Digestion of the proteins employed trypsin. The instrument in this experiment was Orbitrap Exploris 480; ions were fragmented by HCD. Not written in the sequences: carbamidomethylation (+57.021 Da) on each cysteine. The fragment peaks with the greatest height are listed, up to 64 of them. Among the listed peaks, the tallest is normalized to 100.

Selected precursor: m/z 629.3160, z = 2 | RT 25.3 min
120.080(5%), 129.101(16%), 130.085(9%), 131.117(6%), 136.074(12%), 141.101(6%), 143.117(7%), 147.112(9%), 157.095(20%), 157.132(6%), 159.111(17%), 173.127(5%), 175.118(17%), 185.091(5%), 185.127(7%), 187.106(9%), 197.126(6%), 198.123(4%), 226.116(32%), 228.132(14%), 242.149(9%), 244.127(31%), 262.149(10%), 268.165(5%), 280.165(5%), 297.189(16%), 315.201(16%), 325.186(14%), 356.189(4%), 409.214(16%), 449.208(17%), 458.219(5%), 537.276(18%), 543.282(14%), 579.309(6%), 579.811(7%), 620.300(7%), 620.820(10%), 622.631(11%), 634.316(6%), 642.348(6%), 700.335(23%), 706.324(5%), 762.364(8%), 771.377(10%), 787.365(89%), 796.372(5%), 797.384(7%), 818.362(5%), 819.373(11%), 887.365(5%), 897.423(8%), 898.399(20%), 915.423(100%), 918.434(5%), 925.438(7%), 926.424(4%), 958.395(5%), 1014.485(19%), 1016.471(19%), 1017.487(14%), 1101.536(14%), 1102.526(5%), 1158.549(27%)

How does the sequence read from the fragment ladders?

From precursor m/z 629.3160 and charge 2+, the neutral mass comes to 1256.617 Da.

y series, C-terminal end first, starting from the mass of water plus a proton (19.018):
y1 175.118: +156.100 = R
y2 262.149: +87.031 = S
y3 409.214: +147.065 = F
y4 537.276: +128.062 = Q
y5 700.335: +163.059 = Y
y6 787.365: +87.030 = S
y7 915.423: +128.058 = Q
y8 1014.485: +99.062 = V
y9 1101.536: +87.051 = S
y10 1158.549: +57.013 = G
Remaining mass between the last y ion and MH+: 99.08 = V

Starting from a proton (1.007), the b series reads from the N-terminus:
b? 157.095: +156.088 = a gap (could be R, or G + V, in either order)
b? 244.127: +87.032 = S

VGSVQSYQFSR is the matched peptide, and its calculated mass is 1256.615 Da.

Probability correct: 0.99
Peak labels: 120.080 = imm F, 129.101 = a2, 136.074 = imm Y, 157.095 = b2, 159.111 = int(SV-CO), 175.118 = y1, 187.106 = int(SV), 226.116 = b3-H2O, 228.132 = int(VQ), 244.127 = b3, 262.149 = y2, 325.186 = b4-H2O, 409.214 = y3, 449.208 = y7-H2O²⁺, 458.219 = y7²⁺, 537.276 = y4, 620.300 = precursor-H2O²⁺, 700.335 = y5, 787.365 = y6, 897.423 = y7-H2O, 898.399 = y7-NH3, 915.423 = y7, 1014.485 = y8, 1101.536 = y9, 1158.549 = y10